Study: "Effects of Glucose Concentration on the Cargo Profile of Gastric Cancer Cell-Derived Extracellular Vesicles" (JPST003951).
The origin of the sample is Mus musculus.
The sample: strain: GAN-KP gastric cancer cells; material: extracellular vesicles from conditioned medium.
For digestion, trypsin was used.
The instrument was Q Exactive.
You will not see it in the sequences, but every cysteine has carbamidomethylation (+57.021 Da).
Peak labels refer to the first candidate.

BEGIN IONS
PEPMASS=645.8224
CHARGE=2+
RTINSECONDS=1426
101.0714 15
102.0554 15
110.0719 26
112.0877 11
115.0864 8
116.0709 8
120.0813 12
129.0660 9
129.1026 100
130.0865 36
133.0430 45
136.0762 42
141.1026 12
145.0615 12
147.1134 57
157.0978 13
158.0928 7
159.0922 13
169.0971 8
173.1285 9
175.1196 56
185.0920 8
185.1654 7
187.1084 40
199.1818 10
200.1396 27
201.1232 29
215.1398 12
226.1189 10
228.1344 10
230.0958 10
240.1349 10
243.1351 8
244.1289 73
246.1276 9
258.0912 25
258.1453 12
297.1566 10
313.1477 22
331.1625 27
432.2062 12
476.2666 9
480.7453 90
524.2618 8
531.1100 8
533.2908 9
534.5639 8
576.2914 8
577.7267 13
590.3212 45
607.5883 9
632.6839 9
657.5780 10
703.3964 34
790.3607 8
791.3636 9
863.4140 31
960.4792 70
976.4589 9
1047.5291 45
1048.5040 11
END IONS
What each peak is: 102.0554 Imm-E, 129.1026 y1-H2O+, 130.0865 y1-NH3+, 133.0430 Imm-C(cam), 145.0615 b2+, 147.1134 y1+, 157.0978 internal-GV, 169.0971 internal-VS-H2O, 173.1285 internal-SL-CO, 185.0920 internal-SP, 187.1084 internal-VS, 201.1232 internal-SL, 215.1398 internal-LE-CO, 226.1189 b3-H2O+, 228.1344 internal-LGG, 230.0958 internal-PC-CO, 243.1351 internal-LE, 244.1289 b3+, 258.0912 internal-PC, 258.1453 y2-H2O+, 313.1477 b4-H2O+, 331.1625 b4+, 476.2666 y4+, 480.7453 y9++, 524.2618 y10++, 533.2908 y5+, 590.3212 y6+, 703.3964 y7+, 863.4140 y8+, 960.4792 y9+, 1047.5291 y10+
Interpretation: SGVSPCLGGSLEK, almost certain, 99%
PTMs: only the fixed ones | Mass error: +1.3 ppm | Backbone bonds with an ion: 9 of 12 | Source protein: Laminin subunit alpha-3 (Lama3, Q61789) | Protein positions: 3142-3154 | Species: Mus musculus | Neutral mass: 1289.630 Da